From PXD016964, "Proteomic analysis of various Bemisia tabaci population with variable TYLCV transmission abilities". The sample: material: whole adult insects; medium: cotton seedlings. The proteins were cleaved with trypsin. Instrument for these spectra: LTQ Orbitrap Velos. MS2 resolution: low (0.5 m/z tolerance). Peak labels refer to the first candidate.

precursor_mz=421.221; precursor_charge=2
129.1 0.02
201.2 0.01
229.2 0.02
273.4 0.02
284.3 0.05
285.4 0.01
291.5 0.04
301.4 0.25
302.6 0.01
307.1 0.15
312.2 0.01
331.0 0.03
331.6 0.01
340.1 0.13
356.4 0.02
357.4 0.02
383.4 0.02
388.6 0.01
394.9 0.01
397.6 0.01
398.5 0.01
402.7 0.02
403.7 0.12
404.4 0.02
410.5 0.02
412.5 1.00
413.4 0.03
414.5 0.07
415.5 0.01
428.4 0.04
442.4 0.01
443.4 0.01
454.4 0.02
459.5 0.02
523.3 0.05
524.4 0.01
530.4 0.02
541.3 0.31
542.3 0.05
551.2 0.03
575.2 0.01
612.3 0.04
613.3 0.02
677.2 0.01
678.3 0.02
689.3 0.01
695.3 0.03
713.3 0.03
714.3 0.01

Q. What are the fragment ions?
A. p-H2O++ at 412.5; y5 at 541.3; b2 at 301.4; y6++ at 340.1; b3 at 414.5; y5 M+1 at 542.3; y4 at 428.4; y3 at 291.5; b6 at 695.3; b3 M+1 at 415.5

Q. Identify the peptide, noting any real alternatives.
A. YHIHSGK
Estimated confidence: firm, 99%